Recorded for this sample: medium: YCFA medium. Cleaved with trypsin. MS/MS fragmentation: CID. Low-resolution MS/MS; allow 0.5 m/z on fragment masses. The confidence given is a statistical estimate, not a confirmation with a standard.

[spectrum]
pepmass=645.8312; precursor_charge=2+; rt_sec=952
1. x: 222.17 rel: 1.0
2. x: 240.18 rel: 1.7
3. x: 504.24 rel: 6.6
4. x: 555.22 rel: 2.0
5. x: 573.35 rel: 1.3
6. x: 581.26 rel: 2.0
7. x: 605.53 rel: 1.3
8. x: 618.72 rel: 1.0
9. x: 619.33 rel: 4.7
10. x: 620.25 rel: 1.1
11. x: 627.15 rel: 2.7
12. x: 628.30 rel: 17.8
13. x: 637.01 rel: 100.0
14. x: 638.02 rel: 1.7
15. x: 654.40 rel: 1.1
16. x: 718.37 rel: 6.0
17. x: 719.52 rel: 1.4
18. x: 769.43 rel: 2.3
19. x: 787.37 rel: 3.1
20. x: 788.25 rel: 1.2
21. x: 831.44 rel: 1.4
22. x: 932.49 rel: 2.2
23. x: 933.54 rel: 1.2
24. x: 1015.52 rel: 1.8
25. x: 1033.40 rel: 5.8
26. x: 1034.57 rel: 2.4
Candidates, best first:
#1 EKTTIVDGEGNK 0.99
Modified residues: none
Elemental formula: C53H91N15O22
Calculated mass: 1289.6463 Da
Precursor error: +1.2 ppm
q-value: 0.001
Organism: Butyrivibrio fibrisolvens
Precursor neutral mass: 1289.648 Da
Explained peaks: 637.01 (parent-H2O 2+); 504.24 (y5); 718.37 (y7); 1033.40 (y10); 619.33 (y6); 787.37 (b7); 1034.57 (y10 isotope); 769.43 (b7-H2O); 932.49 (y9); 1015.52 (y10-H2O); 240.18 (b2-H2O); 719.52 (y7 isotope); 573.35 (b5); 933.54 (y9 isotope); 788.25 (b7 isotope); 654.40 (b6-H2O); 620.25 (y6 isotope)